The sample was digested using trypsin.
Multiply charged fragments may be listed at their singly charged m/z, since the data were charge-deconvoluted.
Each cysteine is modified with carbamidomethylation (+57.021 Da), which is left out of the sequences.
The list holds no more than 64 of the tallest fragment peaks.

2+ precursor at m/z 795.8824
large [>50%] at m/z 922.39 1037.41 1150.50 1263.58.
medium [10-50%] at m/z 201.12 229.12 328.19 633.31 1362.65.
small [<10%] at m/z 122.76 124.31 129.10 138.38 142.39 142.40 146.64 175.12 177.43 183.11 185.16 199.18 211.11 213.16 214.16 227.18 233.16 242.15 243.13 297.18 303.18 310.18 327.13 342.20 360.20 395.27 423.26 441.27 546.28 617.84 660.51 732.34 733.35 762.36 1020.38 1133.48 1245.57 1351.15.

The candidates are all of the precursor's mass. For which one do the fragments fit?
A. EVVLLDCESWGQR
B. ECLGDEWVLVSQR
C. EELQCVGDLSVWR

Best fit: A
Matched b and y ions by option: 14 for A, 2 for B and 1 for C.

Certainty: 99%
Ions assigned:
  175.12 y1
  185.16 int. VL-28
  199.18 int. LL-28
  201.12 a2
  211.11 b2-18
  213.16 int. VL
  227.18 int. LL
  229.12 b2
  303.18 y2
  310.18 b3-18
  328.19 b3
  342.20 int. LLD
  360.20 y3
  423.26 b4-18
  441.27 b4
  546.28 y4
  633.31 y5
  762.36 y6
  922.39 y7
  1020.38 y8-17
  1037.41 y8
  1150.50 y9
  1245.57 y10-18
  1263.58 y10
  1362.65 y11